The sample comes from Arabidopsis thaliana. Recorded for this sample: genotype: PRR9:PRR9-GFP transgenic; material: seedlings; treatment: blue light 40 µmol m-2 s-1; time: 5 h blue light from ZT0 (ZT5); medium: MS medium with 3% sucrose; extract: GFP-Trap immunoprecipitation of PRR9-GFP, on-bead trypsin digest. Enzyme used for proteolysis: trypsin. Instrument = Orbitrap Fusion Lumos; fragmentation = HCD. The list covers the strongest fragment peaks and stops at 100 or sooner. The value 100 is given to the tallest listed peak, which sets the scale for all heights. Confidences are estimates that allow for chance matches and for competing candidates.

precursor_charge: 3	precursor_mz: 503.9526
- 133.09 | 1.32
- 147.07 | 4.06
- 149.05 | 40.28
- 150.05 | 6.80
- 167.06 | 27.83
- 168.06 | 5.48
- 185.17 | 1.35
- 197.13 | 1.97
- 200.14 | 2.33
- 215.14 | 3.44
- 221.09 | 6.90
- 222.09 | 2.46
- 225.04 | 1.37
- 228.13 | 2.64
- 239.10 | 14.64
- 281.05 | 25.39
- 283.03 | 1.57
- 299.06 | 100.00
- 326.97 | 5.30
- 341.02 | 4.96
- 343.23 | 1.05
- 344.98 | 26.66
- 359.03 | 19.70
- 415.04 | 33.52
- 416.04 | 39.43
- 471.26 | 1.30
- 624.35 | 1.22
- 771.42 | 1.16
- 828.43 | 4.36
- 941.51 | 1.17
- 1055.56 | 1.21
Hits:
1. ELVLNLGFSH[Carbamidomethyl]PVK [tentative, 40%]
Observed mass: 1508.836 Da
Fragment annotation: y7 at 828.43, a2 at 215.14, y8^2 at 471.26, y5 at 624.35, y9 at 1055.56, y8 at 941.51, y6 at 771.42, y3 at 343.23